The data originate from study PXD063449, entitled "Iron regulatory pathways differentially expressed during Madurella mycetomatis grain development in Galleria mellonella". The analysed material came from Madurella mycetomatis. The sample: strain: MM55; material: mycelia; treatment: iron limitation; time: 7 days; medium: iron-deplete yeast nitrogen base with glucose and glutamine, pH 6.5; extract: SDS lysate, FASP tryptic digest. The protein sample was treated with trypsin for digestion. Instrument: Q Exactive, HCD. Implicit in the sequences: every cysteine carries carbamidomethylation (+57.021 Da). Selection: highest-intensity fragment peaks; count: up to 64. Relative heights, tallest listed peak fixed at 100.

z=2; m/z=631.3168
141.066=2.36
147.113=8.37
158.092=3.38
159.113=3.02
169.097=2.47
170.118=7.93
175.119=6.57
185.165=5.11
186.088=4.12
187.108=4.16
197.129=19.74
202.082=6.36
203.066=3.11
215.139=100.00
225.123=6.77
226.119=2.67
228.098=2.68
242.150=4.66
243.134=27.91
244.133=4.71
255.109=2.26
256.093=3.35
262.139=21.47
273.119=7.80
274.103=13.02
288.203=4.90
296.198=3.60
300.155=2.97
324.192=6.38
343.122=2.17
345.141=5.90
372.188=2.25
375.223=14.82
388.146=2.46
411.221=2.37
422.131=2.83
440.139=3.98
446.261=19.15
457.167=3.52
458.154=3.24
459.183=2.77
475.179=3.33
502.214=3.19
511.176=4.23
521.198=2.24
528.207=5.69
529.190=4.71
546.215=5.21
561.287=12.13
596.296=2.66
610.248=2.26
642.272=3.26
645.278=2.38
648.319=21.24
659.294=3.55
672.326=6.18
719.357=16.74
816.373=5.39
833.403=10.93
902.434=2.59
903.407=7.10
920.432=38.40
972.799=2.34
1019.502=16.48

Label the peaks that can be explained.
y1	147.11
NA-CO internal	158.09
VS-CO internal	159.11
VS-H2O internal	169.10
NA internal	186.09
VS internal	187.11
SN internal	202.08
SD internal	203.07
a2	215.14
b2-H2O	225.12
b2	243.13
SNA-H2O internal	255.11
ASD-H2O internal	256.09
y2	262.14
SNA internal	273.12
ASD internal	274.10
DAL internal	300.16
b3-H2O	324.19
ASDA internal	345.14
VSNA internal	372.19
y3	375.22
NASD internal	388.15
b4-H2O	411.22
y4	446.26
y5	561.29
y6	648.32
y7	719.36
b8	816.37
y8	833.40
y9-NH3	903.41
y9	920.43
y10	1019.50

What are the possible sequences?
EIVSNASDALDK (99%)

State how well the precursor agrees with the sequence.
The m/z should be 631.3172 in theory, so the error is -0.6 ppm.

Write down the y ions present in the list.
y1, y2, y3, y4, y5, y6, y7, y8, y9 and y10.

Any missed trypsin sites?
Count: 0.